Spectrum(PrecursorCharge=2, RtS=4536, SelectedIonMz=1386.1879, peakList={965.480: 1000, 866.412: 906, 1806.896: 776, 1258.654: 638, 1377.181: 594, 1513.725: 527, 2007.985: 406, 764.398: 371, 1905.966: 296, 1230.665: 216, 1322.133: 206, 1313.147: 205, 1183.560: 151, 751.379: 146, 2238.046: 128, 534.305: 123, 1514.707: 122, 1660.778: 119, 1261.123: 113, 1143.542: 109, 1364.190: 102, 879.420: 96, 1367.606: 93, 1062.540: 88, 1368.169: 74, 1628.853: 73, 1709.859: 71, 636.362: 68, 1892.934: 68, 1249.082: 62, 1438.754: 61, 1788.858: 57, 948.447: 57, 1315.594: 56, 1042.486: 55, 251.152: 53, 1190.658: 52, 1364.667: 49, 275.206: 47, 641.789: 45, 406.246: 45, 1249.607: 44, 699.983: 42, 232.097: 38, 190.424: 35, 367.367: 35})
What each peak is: 275.21 [y2]; 406.25 [y3]; 534.31 [y4]; 764.40 [y6]; 879.42 [y7]; 1042.49 [y8]; 1143.54 [y9]; 1315.59 [y11]; 1513.73 [y13]; 1709.86 [y15]; 1806.90 [y16]; 1905.97 [y17]; 1261.12 [y23^2]; 251.15 [b2]; 636.36 [b6]; 751.38 [b7]; 866.41 [b8]; 965.48 [b9]; 1062.54 [b10]; 1258.65 [b12]; 1628.85 [b16]; 1892.93 [b18]; 2007.99 [b19]; 2238.05 [b21]; 1183.56 [b22^2]; 1249.08 [b23^2]; 1313.15 [b24^2]; 1788.86 [y16-18]; 948.45 [b9-17]; 1438.75 [b14-18]; 1230.67 [a12]; 1377.18 [precursor-18^2]
Leading candidate: LHTAGRDDVPPVPTTATYDTEQMKK
Chance of being right: 0.99
PTMs: none
Molecular formula: C119H191N33O41S
Calculated monoisotopic mass: 2770.3596 Da
Precursor error: +0.6 ppm
Intensity explained: 88%
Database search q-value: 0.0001
Precursor neutral mass: 2770.361 Da

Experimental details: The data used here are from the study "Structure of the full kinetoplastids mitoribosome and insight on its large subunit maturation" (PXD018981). Species listed for the study: Leishmania tarentolae and Trypanosoma cruzi cruzi. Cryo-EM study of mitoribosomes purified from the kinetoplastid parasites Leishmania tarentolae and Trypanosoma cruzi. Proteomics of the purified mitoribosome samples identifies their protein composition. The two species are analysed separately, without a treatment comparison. The digestion used trypsin. Which instrument? Q Exactive.